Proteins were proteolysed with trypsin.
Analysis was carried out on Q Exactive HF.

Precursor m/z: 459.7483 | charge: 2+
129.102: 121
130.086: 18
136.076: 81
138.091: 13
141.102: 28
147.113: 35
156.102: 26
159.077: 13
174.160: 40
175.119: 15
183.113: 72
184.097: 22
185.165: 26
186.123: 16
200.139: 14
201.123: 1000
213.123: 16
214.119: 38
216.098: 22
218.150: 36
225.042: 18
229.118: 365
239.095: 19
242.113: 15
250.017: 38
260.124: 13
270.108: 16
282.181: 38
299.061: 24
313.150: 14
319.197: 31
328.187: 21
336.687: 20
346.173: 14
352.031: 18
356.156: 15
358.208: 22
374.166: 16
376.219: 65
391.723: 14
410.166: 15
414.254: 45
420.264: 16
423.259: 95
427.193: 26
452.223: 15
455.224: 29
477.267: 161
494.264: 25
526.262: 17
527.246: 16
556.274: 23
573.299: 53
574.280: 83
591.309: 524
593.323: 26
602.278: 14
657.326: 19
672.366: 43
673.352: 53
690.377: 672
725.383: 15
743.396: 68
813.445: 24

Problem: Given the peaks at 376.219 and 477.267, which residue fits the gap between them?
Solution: The difference is 101.048, which corresponds to threonine (T), residue mass 101.048.

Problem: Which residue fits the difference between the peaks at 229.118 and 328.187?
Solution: The interval measures 99.069 and matches valine (V), residue mass 99.068.

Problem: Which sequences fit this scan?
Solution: DLVNTGTAK
Confidence: 99%

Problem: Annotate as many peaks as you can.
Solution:
129.102,y1-H2O
130.086,y1-NH3
147.113,y1
159.077,internal TG
186.123,internal VN-CO
200.139,y2-H2O
201.123,a2
214.119,internal VN
216.098,internal NT
218.150,y2
229.118,b2
242.113,internal TGT-H2O
260.124,internal TGT
319.197,y3
328.187,b3
336.687,y7-H2O(2+)
358.208,y4-H2O
374.166,internal NTGT
376.219,y4
477.267,y5
573.299,y6-H2O
574.280,y6-NH3
591.309,y6
672.366,y7-H2O
673.352,y7-NH3
690.377,y7

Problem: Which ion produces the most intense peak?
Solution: That's a2 at m/z 201.123, in other words the first 2 residues (DL), charge 1+, minus CO.

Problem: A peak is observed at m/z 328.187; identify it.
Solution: m/z 328.187 is assigned as b3, that is, the first 3 residues (DLV), charge 1+.

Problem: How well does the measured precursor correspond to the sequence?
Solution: The calculated m/z is 459.7482, so the error is +0.3 ppm.